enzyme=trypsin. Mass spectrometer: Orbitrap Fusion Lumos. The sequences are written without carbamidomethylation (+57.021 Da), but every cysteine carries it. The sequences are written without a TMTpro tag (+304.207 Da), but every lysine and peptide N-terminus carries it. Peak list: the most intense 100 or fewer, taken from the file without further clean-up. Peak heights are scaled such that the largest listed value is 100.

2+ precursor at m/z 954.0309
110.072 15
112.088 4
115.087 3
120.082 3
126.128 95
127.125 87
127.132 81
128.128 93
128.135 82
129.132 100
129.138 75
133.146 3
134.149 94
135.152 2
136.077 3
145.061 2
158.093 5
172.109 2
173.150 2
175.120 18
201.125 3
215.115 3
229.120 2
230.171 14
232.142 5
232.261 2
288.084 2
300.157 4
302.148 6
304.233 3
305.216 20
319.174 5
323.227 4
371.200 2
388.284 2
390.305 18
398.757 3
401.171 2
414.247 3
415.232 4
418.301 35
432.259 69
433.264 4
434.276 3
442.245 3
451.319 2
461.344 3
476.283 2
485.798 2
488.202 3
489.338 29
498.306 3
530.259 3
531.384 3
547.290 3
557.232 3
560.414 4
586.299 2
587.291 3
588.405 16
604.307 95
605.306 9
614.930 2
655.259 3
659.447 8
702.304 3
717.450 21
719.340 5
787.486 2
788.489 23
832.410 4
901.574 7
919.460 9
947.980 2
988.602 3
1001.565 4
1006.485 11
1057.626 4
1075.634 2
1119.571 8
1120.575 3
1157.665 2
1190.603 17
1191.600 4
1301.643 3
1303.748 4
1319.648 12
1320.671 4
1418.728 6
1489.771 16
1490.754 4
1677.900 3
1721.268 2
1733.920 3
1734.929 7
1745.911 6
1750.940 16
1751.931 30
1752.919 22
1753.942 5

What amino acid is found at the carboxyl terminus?
Residue: arginine (R).

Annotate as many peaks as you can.
175.120 (y1), 232.142 (y2), 319.174 (y3), 432.259 (y4), 547.290 (y5), 604.307 (y6), 719.340 (y7), 832.410 (y8), 919.460 (y9), 1006.485 (y10), 1119.571 (y11), 1190.603 (y12), 1319.648 (y13), 1418.728 (y14), 1489.771 (y15), 418.301 (b1), 489.338 (b2), 588.405 (b3), 717.450 (b4), 788.489 (b5), 901.574 (b6), 988.602 (b7), 1075.634 (b8), 1303.748 (b10), 158.093 (y1-NH3), 215.115 (y2-NH3), 302.148 (y3-NH3), 414.247 (y4-H2O), 415.232 (y4-NH3), 530.259 (y5-NH3), 586.299 (y6-H2O), 702.304 (y7-NH3), 587.291 (y12-NH3++), 1301.643 (y13-H2O), 1057.626 (b8-H2O), 390.305 (a1), 461.344 (a2), 560.414 (a3), 145.061 (SG internal), 201.125 (LS internal), 229.120 (VE internal), 288.084 (DGD internal), 300.157 (AVE internal), 401.171 (LDGD internal), 112.088 (immonium R-NH3), 305.216 (whole tag), 126.128 (reporter), 127.125 (reporter), 127.132 (reporter), 128.128 (reporter), 128.135 (reporter), 129.132 (reporter), 129.138 (reporter), 133.146 (reporter), 134.149 (reporter), 135.152 (reporter), 433.264 (y4 isotope), 605.306 (y6 isotope), 1120.575 (y11 isotope), 1191.600 (y12 isotope)

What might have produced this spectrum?
- LAVEALSSLDGDLSGR - 99%

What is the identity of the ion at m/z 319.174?
m/z 319.174 is identified as y3, representing the last 3 residues (SGR), charge 1+.

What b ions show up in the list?
b1, b2, b3, b4, b5, b6, b7, b8 and b10.